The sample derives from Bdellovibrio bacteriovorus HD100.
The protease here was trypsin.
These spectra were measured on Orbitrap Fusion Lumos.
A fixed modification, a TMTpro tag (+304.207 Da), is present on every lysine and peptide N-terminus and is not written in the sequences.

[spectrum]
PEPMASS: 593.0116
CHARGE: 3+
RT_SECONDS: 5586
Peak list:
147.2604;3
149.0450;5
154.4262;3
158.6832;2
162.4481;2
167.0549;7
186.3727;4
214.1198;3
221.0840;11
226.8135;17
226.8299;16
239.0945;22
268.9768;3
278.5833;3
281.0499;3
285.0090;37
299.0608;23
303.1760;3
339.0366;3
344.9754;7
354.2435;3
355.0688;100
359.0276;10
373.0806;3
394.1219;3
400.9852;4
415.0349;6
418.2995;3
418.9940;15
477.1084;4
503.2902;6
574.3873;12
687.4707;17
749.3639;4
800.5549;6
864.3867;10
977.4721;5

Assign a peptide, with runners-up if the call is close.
{"IVGLIIDMDSLQR": "99%"}

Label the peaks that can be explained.
y2 = 303.1760; b1 = 418.2995; y4 = 503.2902; b3 = 574.3873; b4 = 687.4707; y6 = 749.3639; b5 = 800.5549; y7 = 864.3867; y8 = 977.4721